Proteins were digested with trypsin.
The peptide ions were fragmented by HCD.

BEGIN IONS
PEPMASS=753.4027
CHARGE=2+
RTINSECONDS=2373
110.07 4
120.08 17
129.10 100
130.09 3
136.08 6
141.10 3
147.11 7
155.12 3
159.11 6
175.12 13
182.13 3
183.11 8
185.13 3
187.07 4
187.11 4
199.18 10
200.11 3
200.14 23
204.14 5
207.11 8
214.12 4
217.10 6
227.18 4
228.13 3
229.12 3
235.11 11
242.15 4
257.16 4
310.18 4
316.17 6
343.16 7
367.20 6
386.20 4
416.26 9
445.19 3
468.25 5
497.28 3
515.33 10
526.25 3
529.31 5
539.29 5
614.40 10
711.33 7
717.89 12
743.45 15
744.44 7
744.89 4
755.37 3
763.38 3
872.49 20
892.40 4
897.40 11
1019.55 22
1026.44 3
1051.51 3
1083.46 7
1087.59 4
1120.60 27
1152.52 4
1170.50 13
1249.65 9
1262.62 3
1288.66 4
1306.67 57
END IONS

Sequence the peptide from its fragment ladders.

The neutral mass calculated from the precursor m/z 753.4027 and charge 2+ is 1504.791 Da.

y ions read from the C-terminal end; the starting point is water plus a proton (19.018):
y1 175.12: +156.10 = R
y(n) 416.26: +241.14 = a gap that may be L/I + Q (this step gives no order)
y(n) 515.33: +99.07 = V
y(n) 614.40: +99.07 = V
y(n) 743.45: +129.05 = E
y(n) 872.49: +129.04 = E
y(n) 1019.55: +147.06 = F
y(n) 1120.60: +101.05 = T
y(n) 1249.65: +129.05 = E
y(n) 1306.67: +57.02 = G
Step from the last y ion to MH+: 199.13 = a gap that may be A + K (this step gives no order)

We read the b series from the N-terminus, starting from a proton (1.007):
b2 200.14: +199.13 = a gap that may be A + K (this step gives no order)
b3 257.16: +57.02 = G
b4 386.20: +129.04 = E

From these steps alone: <199.13>GETFEEVV<241.14>R.

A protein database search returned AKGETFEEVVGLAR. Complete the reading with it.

AK accounts for the 199.13 gap (calc. 199.132).
GLA accounts for the 241.14 gap (calc. 241.143).
Total: 1504.789 Da calculated, 1504.791 Da from the precursor.

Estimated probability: 0.99
Assignments: immonium F = 120.08; y1 = 175.12; b2-H2O = 182.13; b2-NH3 = 183.11; int(LA) = 185.13; int(GE) = 187.07; b2 = 200.14; int(EV) = 229.12; int(GLA) = 242.15; b3 = 257.16; b4 = 386.20; y4 = 416.26; y5 = 515.33; y6 = 614.40; y13++ = 717.89; y7 = 743.45; precursor-NH3++ = 744.89; y8 = 872.49; y9 = 1019.55; y10 = 1120.60; y11 = 1249.65; y12-H2O = 1288.66; y12 = 1306.67
Likely also present: FSVSGEGEGDATYGK [z=2] - y1 = 147.11; y2 = 204.14; b2 = 235.11; y3 = 367.20; y4 = 468.25; y5 = 539.29; y7 = 711.33; y9 = 897.40; y10 = 1026.44; y11 = 1083.46; y12 = 1170.50